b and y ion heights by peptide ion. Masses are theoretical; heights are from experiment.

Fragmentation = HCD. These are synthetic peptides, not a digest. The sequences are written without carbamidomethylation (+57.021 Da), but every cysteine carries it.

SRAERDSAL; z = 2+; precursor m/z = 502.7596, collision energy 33
'132.102' '36' = y1
'203.139' '18' = y2
'244.140' '13' = b2
'300.664' '13' = b5(2+)
'315.178' '4' = b3
'358.178' '100' = b6(2+)
'401.694' '22' = b7(2+)
'437.212' '18' = b8(2+)
'444.220' '16' = b4
'459.244' '8' = y8(2+)
'561.299' '13' = y5
'690.342' '8' = y6
'761.379' '63' = y7

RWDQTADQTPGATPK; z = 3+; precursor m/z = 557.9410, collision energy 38
'147.113' '13' = y1
'244.166' '65' = y2
'285.666' '29' = y6(2+)
'343.188' '10' = b2
'344.164' '2' = b5(2+)
'345.213' '14' = y3
'416.250' '2' = y4
'458.215' '65' = b3
'473.272' '20' = y5
'570.325' '100' = y6
'586.273' '51' = b4
'671.372' '16' = y7
'687.321' '38' = b5
'758.358' '25' = b6
'799.431' '2' = y8
'873.385' '62' = b7
'914.458' '6' = y9
'1001.444' '17' = b8
'1102.491' '2' = b9

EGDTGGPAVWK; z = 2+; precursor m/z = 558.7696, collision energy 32
'147.113' '32' = y1
'187.071' '6' = b2
'300.679' '5' = y5(2+)
'302.098' '6' = b3
'333.192' '100' = y2
'403.146' '4' = b4
'408.224' '5' = y8(2+)
'432.261' '17' = y3
'600.350' '32' = y5
'657.372' '46' = y6
'714.393' '87' = y7
'815.441' '24' = y8
'930.468' '11' = y9
'987.489' '6' = y10

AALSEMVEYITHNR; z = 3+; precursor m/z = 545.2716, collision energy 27
'143.081' '19' = b2
'175.119' '6' = y1
'256.166' '6' = b3
'289.162' '5' = y2
'343.198' '3' = b4
'402.212' '4' = y6(2+)
'426.221' '6' = y3
'466.733' '4' = y7(2+)
'516.267' '12' = y8(2+)
'527.268' '21' = y4
'581.787' '21' = y9(2+)
'640.353' '12' = y5
'646.309' '27' = y10(2+)
'689.825' '100' = y11(2+)
'746.367' '70' = y12(2+)
'781.885' '10' = y13(2+)
'803.416' '14' = y6
'932.458' '19' = y7
'1031.527' '7' = y8

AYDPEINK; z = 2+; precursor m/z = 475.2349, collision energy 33
'147.113' '5' = y1
'235.108' '23' = b2
'261.156' '31' = y2
'300.671' '11' = y5(2+)
'350.135' '9' = b3
'374.240' '22' = y3
'503.282' '9' = y4
'600.335' '100' = y5
'715.362' '32' = y6
'878.425' '3' = y7

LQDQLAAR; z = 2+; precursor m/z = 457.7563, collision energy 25
'175.119' '3' = y1
'242.150' '33' = b2
'246.156' '6' = y2
'317.193' '13' = y3
'357.177' '6' = b3
'401.214' '12' = y7(2+)
'430.277' '11' = y4
'485.235' '2' = b4
'558.336' '12' = y5
'598.320' '1' = b5
'673.363' '100' = y6
'801.421' '10' = y7